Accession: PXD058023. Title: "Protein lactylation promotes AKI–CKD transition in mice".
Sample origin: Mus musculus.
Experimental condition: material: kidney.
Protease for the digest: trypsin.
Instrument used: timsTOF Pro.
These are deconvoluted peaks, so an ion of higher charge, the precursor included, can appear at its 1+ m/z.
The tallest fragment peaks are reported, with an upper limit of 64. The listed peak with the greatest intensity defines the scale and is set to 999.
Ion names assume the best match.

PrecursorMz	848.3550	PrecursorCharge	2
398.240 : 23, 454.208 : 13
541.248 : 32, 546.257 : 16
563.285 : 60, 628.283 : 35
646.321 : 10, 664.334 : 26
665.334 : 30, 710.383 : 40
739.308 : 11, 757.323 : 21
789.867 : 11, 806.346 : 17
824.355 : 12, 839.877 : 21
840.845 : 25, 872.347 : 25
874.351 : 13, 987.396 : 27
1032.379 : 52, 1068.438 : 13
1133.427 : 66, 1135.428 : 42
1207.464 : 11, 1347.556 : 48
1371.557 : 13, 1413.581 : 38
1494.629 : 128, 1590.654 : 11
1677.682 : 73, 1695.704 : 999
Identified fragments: 454.208 (y3+), 541.248 (y4+), 546.257 (b4-NH3+), 563.285 (b4+), 628.283 (y5+), 646.321 (b5-H2O+), 664.334 (b5+), 739.308 (y6-H2O+), 757.323 (y6+), 806.346 (b6-H2O+), 824.355 (b6+), 872.347 (y7+), 1032.379 (y8+), 1068.438 (b8+), 1133.427 (y9+), 1347.556 (y10+), 1371.557 (b11-H2O+), 1494.629 (y11+), 1590.654 (y12-H2O+), 1695.704 (p+)
Peptide call: SNFK(hib)TC(cam)DESSFC(cam)K [90%]
Calculated mass: 1694.6916 Da; Explained intensity: 82%; Bonds covered: 9 of 12; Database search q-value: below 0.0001; Protein match: Neutral alpha-glucosidase AB (Ganab, Q8BHN3); Location: 36-48